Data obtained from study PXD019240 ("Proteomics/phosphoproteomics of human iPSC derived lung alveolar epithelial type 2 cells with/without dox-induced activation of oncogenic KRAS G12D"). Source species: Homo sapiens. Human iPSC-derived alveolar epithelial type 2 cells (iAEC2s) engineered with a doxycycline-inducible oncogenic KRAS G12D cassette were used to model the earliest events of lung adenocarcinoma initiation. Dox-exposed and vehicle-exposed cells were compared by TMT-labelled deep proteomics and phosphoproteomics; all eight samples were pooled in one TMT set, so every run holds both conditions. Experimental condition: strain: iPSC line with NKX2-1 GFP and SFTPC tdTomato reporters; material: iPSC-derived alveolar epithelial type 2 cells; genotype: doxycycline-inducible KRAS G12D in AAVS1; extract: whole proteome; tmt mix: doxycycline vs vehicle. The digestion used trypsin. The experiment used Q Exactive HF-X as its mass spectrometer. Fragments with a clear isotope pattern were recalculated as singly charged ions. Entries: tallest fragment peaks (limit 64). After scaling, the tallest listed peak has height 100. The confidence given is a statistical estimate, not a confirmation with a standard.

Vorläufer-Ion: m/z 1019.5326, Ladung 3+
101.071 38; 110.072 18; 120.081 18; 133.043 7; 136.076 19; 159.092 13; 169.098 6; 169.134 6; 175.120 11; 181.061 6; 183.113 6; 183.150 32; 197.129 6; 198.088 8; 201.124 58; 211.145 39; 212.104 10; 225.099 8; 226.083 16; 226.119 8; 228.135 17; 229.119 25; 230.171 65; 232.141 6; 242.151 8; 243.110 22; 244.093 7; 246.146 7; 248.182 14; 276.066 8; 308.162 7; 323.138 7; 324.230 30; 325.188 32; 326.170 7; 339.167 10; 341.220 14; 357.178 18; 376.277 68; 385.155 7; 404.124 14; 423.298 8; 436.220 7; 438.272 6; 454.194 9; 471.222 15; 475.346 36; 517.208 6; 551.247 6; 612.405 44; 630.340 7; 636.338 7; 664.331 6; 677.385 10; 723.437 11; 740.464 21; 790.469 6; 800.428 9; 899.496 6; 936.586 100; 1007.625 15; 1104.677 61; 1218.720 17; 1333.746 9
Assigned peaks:
- 376.277: y1 +K[TMT6plex]
- 475.346: y2 +V
- 612.405: y3 +H
- 740.464: y4 +Q
- 936.586: y6 +PV
- 1007.625: y7 +A
- 1104.677: y8 +P
- 1218.720: y9 +N
- 1333.746: y10 +D
- 229.119: b2 +DL
- 357.178: b3 +Q
- 471.222: b4 +N
- 723.437: y4-NH3
- 339.167: b3-H2O
- 454.194: b4-NH3
- 551.247: b5-NH3
- 664.331: b6-NH3
- 201.124: a2
- 169.098: internal PA
- 169.134: internal PV-CO
- 183.150: internal PI-CO
- 197.129: internal PV
- 211.145: internal PI
- 212.104: internal NP
- 228.135: internal VQ
- 242.151: internal LQ
- 243.110: internal QN
- 244.093: internal DQ
- 276.066: internal C[Carbamidomethyl]D
- 324.230: internal PII
- 325.188: internal NPI
- 341.220: internal IVQ
- 404.124: internal C[Carbamidomethyl]DQ
- 423.298: internal PIIV
- 438.272: internal NPII
- 517.208: internal QLC[Carbamidomethyl]D
- 630.340: internal PAPVQH
- 101.071: imm(Q)
- 110.072: imm(H)
- 133.043: imm(C(cam))
- 159.092: imm(W)
- 230.171: tag ion
Match: DLQNPIIVQLC[Carbamidomethyl]DQWDNPAPVQHVK[TMT6plex] (prob. 0.99)
Modifications: carbamidomethylation on C11 and a TMT 6/10/11-plex tag on K24
Formula: C133[13C]4H215N36[15N]O40S
Theoretical neutral mass: 3055.5752 Da
Error: +0.2 ppm
Share of listed intensity explained: 83%
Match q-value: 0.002
Protein match: Structural maintenance of chromosomes flexible hinge domain-containing protein 1 (SMCHD1, A6NHR9)
Measured neutral mass: 3055.576 Da
Order not shown by the fragments: D1-L2, P5-W14, P19-V20